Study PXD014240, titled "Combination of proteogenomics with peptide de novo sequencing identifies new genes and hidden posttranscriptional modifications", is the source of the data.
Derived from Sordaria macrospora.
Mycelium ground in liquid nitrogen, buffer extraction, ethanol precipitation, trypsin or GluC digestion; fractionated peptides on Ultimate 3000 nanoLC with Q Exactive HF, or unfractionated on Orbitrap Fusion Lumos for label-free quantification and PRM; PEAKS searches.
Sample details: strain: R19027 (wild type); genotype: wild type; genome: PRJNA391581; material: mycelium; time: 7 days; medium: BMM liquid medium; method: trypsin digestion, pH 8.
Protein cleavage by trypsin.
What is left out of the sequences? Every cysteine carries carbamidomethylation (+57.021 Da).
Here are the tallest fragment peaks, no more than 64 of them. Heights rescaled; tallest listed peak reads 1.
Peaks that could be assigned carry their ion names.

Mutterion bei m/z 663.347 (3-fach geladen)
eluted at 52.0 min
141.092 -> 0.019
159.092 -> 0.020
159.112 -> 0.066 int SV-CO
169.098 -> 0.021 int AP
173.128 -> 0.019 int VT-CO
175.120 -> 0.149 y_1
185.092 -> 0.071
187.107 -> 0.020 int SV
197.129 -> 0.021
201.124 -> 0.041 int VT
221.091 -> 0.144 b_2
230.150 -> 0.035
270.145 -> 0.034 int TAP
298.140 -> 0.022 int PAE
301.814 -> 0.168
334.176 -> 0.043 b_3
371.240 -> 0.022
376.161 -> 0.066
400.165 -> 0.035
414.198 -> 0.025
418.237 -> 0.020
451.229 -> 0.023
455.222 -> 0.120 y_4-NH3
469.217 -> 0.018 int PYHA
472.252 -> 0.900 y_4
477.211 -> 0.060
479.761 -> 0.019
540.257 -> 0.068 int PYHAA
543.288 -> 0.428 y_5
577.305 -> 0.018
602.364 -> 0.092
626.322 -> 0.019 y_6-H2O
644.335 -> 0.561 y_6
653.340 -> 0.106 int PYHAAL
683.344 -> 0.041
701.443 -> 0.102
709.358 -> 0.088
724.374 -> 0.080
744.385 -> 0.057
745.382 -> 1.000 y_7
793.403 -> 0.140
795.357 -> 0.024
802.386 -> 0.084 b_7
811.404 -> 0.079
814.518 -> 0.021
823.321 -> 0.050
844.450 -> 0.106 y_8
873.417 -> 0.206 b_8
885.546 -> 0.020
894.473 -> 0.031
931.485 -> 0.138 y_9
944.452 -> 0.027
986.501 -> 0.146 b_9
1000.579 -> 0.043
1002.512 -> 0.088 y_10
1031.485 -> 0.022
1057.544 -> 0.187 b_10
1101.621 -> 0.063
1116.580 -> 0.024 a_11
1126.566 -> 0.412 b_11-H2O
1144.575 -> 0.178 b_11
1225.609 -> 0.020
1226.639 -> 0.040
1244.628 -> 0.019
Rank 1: YGLPYHAALASVTTAPAER - very high, 99%
PTMs: none | Explained intensity: 76% | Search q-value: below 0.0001 | Protein: Amidohydrolase-related domain-containing protein (SMACR_09539, A0A8S9A0V4) | Position in protein: 468-486 | Neutral mass: 1987.019 Da | Order not fixed by the main ion series: Y1-G2, P4-A7, P16-E18
Another precursor seems to contribute: TKSPSTHGSYQDM[Oxidation]ITDAIVALKDR (4+, m/z 663.33): 230.150 = b_2 | 418.237 = y_3 | 602.364 = y_5 | 885.546 = y_8 | 1000.579 = y_9 | 1101.621 = y_10